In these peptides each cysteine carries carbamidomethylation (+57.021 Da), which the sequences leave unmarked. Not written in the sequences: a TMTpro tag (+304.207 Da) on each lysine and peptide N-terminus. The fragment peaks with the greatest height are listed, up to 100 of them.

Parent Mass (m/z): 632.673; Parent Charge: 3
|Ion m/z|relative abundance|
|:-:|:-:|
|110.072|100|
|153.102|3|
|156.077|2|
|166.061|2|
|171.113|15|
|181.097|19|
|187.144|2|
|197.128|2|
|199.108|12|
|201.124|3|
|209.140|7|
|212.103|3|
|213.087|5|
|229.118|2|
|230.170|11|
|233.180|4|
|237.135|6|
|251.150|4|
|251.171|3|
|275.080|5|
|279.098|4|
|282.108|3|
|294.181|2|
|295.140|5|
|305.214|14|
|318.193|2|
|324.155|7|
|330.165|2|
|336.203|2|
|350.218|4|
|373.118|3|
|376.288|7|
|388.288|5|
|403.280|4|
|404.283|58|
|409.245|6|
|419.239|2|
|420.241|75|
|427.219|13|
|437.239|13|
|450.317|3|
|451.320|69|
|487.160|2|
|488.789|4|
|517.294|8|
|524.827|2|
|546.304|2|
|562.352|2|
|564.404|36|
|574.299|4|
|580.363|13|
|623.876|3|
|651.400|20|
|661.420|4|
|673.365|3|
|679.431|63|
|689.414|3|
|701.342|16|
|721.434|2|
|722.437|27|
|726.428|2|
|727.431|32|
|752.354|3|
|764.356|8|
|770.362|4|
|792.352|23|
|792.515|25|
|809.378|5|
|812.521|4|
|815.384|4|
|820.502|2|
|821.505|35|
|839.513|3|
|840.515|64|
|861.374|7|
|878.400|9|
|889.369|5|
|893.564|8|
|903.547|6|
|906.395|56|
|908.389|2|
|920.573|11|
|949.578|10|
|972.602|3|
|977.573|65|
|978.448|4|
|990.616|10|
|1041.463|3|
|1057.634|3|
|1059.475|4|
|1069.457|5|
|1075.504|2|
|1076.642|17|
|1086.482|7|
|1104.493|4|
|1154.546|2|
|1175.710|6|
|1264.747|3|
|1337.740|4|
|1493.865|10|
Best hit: DPDCNPTIDLK (99%)
Mods: only the fixed ones
Formula: C69[13C]14H136N16[15N]4O27S
Explained intensity: 37%
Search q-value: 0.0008
Taxon: Python bivittatus
Interpreted peaks:
305.21	tag ion
330.17	internal TID
373.12	internal PDC
420.24	b1
427.22	internal PTID
451.32	y1
487.16	internal PDCN
517.29	b2
564.40	y2
661.42	y3-H2O
679.43	y3
764.36	a4
792.35	b4
792.52	y4
878.40	a5
889.37	b5-NH3
893.56	y5
906.40	b5
972.60	y6-H2O
990.62	y6
1086.48	b7-H2O
1104.49	b7

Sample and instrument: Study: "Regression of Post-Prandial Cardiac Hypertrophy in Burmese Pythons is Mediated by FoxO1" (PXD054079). Sample organism: Python bivittatus. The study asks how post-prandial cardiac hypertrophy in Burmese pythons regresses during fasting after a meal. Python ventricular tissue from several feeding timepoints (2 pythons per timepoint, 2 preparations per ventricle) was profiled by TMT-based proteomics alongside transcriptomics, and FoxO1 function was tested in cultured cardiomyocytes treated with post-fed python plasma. Recorded for this sample: material: heart ventricle tissue; mixed: pooled feeding timepoints (TMT multiplex). The digestion used trypsin. Note that the instrument was Q Exactive HF-X. Fragment peaks have been charge-reduced to 1+ wherever their charge could be determined.